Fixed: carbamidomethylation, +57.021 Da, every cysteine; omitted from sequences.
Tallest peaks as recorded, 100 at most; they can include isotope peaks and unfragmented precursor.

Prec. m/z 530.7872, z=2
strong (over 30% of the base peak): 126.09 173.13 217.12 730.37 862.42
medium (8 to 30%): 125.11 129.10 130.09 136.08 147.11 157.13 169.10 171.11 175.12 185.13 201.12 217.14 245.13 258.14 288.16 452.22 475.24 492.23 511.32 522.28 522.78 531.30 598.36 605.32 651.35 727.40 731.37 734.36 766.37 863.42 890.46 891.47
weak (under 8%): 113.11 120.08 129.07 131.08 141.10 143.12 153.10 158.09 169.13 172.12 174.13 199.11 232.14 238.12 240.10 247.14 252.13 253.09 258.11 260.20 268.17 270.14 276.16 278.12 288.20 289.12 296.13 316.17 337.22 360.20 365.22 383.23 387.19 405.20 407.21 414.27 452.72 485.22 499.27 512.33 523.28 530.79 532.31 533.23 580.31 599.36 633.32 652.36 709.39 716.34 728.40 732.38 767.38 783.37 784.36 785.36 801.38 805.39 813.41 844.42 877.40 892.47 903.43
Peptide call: [Acetyl]-KYESPPGIK - 0.85
Monoisotopic mass: 1059.5601 Da
Explained intensity: 28%
Bonds covered: 7 of 8
Measured neutral mass: 1059.560 Da
Stretches of unproven order: P6-G7
Ions assigned: 129.10 y1-H2O, 130.09 y1-NH3, 136.08 immonium Y, 143.12 a1, 147.11 y1, 171.11 b1, 172.12 b1 M+1, 252.13 int. PPG, 260.20 y2, 268.17 int. PGI, 316.17 b2-H2O, 365.22 int. PPGI, 414.27 y4, 511.32 y5, 512.33 y5 M+1, 522.28 p-NH3²⁺, 522.78 p-NH3²⁺ M+1, 523.28 p-NH3²⁺ M+2, 530.79 p²⁺, 533.23 b4-NH3, 598.36 y6, 599.36 y6 M+1, 709.39 y7-H2O, 727.40 y7, 728.40 y7 M+1, 783.37 b7-H2O, 784.36 b7-NH3, 785.36 b7-NH3 M+1, 801.38 b7, 890.46 y8, 891.47 y8 M+1, 892.47 y8 M+2

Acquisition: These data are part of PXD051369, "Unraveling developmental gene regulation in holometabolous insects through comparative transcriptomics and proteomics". Material from Bombyx mori was analysed. Conditions of this sample: material: whole animal; time: egg, freshly laid (white); stage: egg. The proteins underwent trypsin digestion. The spectra come from Orbitrap Exploris 480, and fragmentation was by HCD.